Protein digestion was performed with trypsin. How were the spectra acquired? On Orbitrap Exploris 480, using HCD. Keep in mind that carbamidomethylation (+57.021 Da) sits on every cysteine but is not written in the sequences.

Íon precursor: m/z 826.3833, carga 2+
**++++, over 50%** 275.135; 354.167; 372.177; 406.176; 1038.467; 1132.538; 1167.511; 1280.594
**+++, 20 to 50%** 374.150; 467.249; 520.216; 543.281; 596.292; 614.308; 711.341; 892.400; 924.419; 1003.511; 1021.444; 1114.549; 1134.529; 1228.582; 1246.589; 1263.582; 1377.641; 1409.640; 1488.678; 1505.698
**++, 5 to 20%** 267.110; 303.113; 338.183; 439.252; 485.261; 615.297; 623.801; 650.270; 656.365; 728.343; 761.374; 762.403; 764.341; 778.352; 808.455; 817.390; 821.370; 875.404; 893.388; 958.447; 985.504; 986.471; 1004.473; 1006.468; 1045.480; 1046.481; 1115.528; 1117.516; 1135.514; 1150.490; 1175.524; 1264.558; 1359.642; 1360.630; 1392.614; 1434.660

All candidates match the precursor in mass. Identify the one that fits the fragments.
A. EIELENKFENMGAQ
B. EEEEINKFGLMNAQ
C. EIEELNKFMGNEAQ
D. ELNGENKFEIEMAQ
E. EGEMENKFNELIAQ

Answer A: EIELENKFENMGAQ. Matches (b and y ions) = 18 for A, 2 for B, 12 for C, 3 for D and 2 for E.

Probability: 0.99
Interpreted peaks: b3 (372.18), b3-H2O (354.17), y3 (275.14), y10 (1167.51), y11 (1280.59), y9 (1038.47), y4 (406.18), b10 (1246.59), y12 (1409.64), b13 (1505.70), b8 (1003.51), b10-H2O (1228.58), y9-NH3 (1021.44), b4-H2O (467.25), b13-NH3 (1488.68), y5 (520.22), b11 (1377.64), b5 (614.31), b9-H2O (1114.55), b5-H2O (596.29), y8 (924.42), internal-NMGA (374.15), b4 (485.26), y10-NH3 (1150.49), b12 (1434.66), b8-H2O (985.50), internal-NMG (303.11), y12-NH3 (1392.61), b9-NH3 (1115.53), b6 (728.34), b10^2 (623.80)